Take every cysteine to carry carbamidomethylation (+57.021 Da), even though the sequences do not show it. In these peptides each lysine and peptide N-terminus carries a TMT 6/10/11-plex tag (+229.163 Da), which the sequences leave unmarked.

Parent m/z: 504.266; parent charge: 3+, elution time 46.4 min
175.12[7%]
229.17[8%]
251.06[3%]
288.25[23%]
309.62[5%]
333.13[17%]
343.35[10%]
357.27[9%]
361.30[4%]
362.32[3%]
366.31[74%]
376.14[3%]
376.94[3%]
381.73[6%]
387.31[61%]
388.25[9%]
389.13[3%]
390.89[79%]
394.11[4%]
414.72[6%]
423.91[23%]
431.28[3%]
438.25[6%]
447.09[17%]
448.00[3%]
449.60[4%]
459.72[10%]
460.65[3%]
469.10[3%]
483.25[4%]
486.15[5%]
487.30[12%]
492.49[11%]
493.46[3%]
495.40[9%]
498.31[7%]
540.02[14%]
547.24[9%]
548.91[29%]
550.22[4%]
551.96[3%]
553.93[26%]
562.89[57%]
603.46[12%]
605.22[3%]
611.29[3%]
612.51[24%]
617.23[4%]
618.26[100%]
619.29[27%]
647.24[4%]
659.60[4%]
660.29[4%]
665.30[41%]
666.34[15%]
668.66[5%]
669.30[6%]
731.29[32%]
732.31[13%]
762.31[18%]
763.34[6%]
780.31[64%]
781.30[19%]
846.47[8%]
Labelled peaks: 175.12 = y1 +R, 665.30 = y5, 333.13 = y5(2+), 343.35 = b1 +L, 603.46 = b3 +M(ox)I, 846.47 = b5 +EN, 423.91 = b5(2+), 553.93 = b7(2+) +PY, 618.26 = b8(2+) +E, 550.22 = y4-H2O, 762.31 = y6-NH3, 666.34 = y5 M+1, 763.34 = y6-NH3 M+1
Rank 1: LM(ox)IENPYETR
ID confidence: firm, 99%
Lower-ranked matches: none in contention
Monoisotopic mass: 1509.7700 Da
Organism: Homo sapiens
Observed mass: 1509.776 Da

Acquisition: Taxon: Homo sapiens. Experimental condition: material: cells (streptavidin-enriched proximity-labeled proteins); genotype: doxycycline-inducible AT1R-APEX overexpression; extract: biotin-streptavidin enrichment; method: TMT multiplexed labeling, Orbitrap. enzyme=trypsin. Fragmentation type: CID. Fragment tolerance: 0.5 m/z.